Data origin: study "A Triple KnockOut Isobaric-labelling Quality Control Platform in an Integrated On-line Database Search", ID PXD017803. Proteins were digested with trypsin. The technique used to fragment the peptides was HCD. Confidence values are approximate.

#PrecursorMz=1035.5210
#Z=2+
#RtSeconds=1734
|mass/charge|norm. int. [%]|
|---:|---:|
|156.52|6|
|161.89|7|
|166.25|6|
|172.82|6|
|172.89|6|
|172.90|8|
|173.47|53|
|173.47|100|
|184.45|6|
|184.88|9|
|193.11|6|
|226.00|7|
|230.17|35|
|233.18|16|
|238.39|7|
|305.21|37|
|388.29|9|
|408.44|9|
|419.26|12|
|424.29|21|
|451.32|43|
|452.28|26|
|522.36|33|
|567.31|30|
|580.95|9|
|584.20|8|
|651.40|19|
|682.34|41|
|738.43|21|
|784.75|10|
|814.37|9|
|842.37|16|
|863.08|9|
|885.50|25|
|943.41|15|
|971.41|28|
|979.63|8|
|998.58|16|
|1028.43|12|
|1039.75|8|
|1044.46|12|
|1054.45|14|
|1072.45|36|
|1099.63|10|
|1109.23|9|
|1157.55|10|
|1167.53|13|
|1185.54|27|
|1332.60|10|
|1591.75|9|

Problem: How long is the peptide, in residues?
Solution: Peptide length = 12 residues.

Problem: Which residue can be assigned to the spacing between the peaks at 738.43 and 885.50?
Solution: Taking the difference yields 147.07, in agreement with phenylalanine (F), residue mass 147.07.

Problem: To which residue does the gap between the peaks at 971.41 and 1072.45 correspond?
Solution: The peaks are 101.04 apart, matching threonine (T) with residue mass 101.05.

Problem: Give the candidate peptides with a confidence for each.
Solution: [iTRAQ8plex]-FDDC[Carbamidomethyl]ETLFSEAK[iTRAQ8plex] (99%)

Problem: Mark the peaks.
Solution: y1+ (451.32), y2+ (522.36), y3+ (651.40), y4+ (738.43), y5+ (885.50), y6+ (998.58), y7+ (1099.63), b1+ (452.28), b2+ (567.31), b3+ (682.34), b4+ (842.37), b5+ (971.41), b6+ (1072.45), b7+ (1185.54), b8+ (1332.60), b6-H2O+ (1054.45), b7-H2O+ (1167.53), a1+ (424.29), a4+ (814.37), a5+ (943.41), a6+ (1044.46), a7+ (1157.55), whole tag (305.21)

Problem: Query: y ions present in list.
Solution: y1, y2, y3, y4, y5, y6 and y7.

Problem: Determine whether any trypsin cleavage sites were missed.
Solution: Zero missed sites.

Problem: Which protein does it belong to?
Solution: Mitochondrial import receptor subunit TOM70 (TOM70, P07213), residues 447 to 458.

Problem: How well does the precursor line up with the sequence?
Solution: The mass error is +1.8 ppm, as the calculated m/z is 1035.5191.